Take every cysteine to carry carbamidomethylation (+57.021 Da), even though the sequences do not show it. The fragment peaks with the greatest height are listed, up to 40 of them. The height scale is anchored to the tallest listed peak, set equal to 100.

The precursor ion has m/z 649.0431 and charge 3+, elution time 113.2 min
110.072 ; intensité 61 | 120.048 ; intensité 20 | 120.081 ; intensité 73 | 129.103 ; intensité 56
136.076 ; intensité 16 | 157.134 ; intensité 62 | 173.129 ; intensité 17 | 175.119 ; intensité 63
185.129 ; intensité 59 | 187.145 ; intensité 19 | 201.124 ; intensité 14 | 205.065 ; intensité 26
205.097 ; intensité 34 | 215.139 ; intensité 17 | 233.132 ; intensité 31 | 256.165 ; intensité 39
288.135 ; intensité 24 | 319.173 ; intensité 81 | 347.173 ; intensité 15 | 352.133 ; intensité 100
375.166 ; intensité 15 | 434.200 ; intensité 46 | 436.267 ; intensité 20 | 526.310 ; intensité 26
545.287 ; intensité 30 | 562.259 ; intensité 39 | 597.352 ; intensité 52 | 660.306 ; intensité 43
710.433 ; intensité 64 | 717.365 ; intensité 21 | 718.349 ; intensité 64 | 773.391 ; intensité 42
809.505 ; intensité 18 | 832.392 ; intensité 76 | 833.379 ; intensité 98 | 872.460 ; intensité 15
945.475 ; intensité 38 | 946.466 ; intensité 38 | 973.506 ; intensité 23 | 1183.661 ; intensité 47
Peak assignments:
m/z 110.072: immonium H
m/z 136.076: immonium Y
m/z 157.134: a2
m/z 175.119: y1
m/z 185.129: b2
m/z 256.165: b3
m/z 375.166: internal PGGY
m/z 436.267: internal HGLK
m/z 526.310: y4
m/z 597.352: y5
m/z 710.433: y6
m/z 809.505: y7
m/z 1183.661: y11
Match: ALAAHGLKPGGYVLATIHR
ID confidence: good
Modifications: none
Molecular formula: C89H145N27O22
Calculated monoisotopic mass: 1944.1057 Da
Precursor error: +0.9 ppm
Share of listed intensity explained: 33%
Cleavages seen: 8 of 18
Protein's organism: Bordetella bronchiseptica
Precursor neutral mass: 1944.107 Da
Probably co-isolated: LTGSGTQTQVTVLDANGQR, charge 3, m/z 649.34; its peaks: b2 215.139, y6 660.306, y7 773.391, y8 872.460, y9 973.506

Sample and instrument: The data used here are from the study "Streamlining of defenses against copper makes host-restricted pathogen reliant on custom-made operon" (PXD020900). Material from Bordetella bronchiseptica was analysed. The sample: material: cells; medium: Stainer-Scholte medium. The sample was digested using trypsin. MS instrument: Q Exactive.